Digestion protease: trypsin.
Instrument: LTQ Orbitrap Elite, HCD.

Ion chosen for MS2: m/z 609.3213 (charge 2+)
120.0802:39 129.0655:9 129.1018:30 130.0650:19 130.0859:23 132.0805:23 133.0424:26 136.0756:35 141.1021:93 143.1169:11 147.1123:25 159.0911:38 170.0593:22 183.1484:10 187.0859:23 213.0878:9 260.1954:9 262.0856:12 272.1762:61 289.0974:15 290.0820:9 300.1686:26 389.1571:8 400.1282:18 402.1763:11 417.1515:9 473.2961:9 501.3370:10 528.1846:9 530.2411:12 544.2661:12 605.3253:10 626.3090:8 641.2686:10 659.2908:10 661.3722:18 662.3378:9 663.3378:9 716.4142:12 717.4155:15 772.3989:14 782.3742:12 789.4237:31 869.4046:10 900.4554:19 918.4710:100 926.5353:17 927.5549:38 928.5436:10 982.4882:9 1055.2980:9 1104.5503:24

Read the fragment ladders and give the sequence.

The precursor sits at m/z 609.3213 with charge 2+, so the neutral mass is 1216.628 Da.

Series: y; read from: C-terminus; start: water plus a proton (19.018):
y1 147.1123: +128.0945 = K
y2 260.1954: +113.0831 = L/I
y4 501.3370: +241.1416 = a gap consistent with L/I + Q
y5 661.3722: +160.0352 = C(+57.02)
y6 789.4237: +128.0515 = Q
y7 918.4710: +129.0473 = E
y8 1104.5503: +186.0793 = W
Mass difference, last y ion to MH+: 113.09 = L/I

Sequence with mass gaps: LWEQC(cam)[241.1416]LK. Read L as L or I.

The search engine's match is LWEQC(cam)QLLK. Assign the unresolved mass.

QL accounts for the 241.1416 gap (calc. 241.143).
The whole peptide comes to 1216.627 Da, against 1216.628 measured.

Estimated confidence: 0.99
Annotated peaks: 129.1018 -> y1-18, 130.0859 -> y1-17, 133.0424 -> immonium C(cam), 147.1123 -> y1, 159.0911 -> immonium W, 260.1954 -> y2, 272.1762 -> a2, 300.1686 -> b2, 402.1763 -> int. C(cam)QL, 417.1515 -> int. QC(cam)Q, 501.3370 -> y4, 530.2411 -> int. QC(cam)QL, 544.2661 -> y8-17^2, 661.3722 -> y5, 772.3989 -> y6-17, 789.4237 -> y6, 900.4554 -> y7-18, 918.4710 -> y7, 1104.5503 -> y8